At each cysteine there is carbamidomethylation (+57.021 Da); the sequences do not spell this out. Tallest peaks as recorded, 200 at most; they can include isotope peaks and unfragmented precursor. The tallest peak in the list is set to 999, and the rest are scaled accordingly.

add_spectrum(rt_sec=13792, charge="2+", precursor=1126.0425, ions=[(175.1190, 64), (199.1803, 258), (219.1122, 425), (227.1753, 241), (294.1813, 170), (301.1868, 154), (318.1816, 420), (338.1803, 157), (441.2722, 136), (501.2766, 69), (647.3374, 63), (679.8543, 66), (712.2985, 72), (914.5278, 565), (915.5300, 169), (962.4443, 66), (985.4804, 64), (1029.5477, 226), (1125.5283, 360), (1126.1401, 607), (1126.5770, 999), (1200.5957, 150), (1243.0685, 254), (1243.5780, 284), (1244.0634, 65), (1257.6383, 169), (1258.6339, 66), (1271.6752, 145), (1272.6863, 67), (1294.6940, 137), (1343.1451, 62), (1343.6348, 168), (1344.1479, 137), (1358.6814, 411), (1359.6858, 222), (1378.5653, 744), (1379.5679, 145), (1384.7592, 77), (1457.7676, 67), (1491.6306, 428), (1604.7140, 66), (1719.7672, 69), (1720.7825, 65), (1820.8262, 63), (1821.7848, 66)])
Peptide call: FAVLTDILGDEDHLGDMDFK
Estimated probability: 0.90
Calculated monoisotopic mass: 2250.0515 Da
Mass error: +8.4 ppm
Intensity explained: 35%
Bonds covered: 10 of 19
From protein: Polyribonucleotide nucleotidyltransferase (pnp, Q88DW0)
Residues: 476-495
Neutral mass: 2250.070 Da
Order taken from the database: F1-A2, G9-D12, H13-L14, G15-D18, F19-K20
Matched peaks:
mz,ion
294.1813,y2
712.2985,y6
962.4443,y8
1378.5653,y12
1491.6306,y13
1604.7140,y14
1719.7672,y15
1820.8262,y16
219.1122,b2
318.1816,b3
647.3374,b6
199.1803,IL-CO internal
227.1753,IL internal
1379.5679,y12 M+1
1720.7825,y15 M+1

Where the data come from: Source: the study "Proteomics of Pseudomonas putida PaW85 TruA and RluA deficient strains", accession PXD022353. organism=Pseudomonas putida KT2440. Sample conditions: strain: PaW85 (KT2440 isogenic); material: whole cells; genotype: rluA deletion; medium: M9 glucose + casamino acids; time: mid-log phase. Proteolysis was carried out with trypsin. The instrument was LTQ Orbitrap XL.